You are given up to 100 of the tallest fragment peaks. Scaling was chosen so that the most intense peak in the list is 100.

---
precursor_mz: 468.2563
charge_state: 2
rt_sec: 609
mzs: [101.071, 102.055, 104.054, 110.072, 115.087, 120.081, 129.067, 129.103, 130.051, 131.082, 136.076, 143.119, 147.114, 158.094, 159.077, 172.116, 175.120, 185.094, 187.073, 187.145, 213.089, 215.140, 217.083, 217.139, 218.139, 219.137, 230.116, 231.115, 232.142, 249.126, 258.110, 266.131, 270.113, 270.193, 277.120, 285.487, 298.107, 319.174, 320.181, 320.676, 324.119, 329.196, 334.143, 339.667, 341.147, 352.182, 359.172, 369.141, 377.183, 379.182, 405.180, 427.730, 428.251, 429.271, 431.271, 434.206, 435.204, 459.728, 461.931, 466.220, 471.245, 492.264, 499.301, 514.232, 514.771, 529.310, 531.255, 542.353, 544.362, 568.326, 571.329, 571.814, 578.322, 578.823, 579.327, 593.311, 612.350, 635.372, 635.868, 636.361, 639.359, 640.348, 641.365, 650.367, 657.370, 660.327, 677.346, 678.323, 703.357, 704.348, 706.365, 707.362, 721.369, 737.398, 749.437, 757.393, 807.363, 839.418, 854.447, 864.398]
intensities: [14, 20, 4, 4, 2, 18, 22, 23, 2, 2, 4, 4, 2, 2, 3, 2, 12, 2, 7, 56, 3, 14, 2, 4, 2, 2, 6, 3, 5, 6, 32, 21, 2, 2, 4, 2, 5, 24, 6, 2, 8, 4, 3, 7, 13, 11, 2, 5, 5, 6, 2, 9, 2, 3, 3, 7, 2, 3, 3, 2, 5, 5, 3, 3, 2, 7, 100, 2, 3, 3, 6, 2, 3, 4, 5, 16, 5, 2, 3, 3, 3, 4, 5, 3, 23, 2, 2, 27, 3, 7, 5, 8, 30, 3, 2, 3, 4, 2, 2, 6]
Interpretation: TIQTLM(ox)GR
How sure: 0.99
Molecular formula: C38H70N12O13S | Monoisotopic mass: 934.4906 Da | Precursor mass error: +8.0 ppm | Explained intensity: 28% | Backbone bonds with an ion: 6 of 7 | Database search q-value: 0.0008
Marked peaks:
Imm-Q	101.071
Imm-M	104.054
y1-17	158.094
y1	175.120
a2	187.145
b2	215.140
y2	232.142
y6-18^2	352.182
y3	379.182
y4	492.264
y5-64	529.310
y5	593.311
y6-64	657.370
y6-18	703.357
y6-17	704.348
y6	721.369
Looks chimeric with: AGEFPDGSR [z=2] - b2 129.067, b3 258.110, y3 319.174, b4 405.180, y5 531.255, y6 678.323, y7 807.363

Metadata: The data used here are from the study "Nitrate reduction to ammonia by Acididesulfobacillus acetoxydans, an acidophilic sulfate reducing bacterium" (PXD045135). The sample material stems from Acididesulfobacillus acetoxydans. Conditions of this sample: strain: DSM 29876; material: cells; medium: anoxic basal medium with glycerol and yeast extract; time: mid-exponential phase; treatment: sulfate as electron acceptor (20 mM sulfate). enzyme=trypsin. Acquired on Orbitrap Exploris 480 with HCD.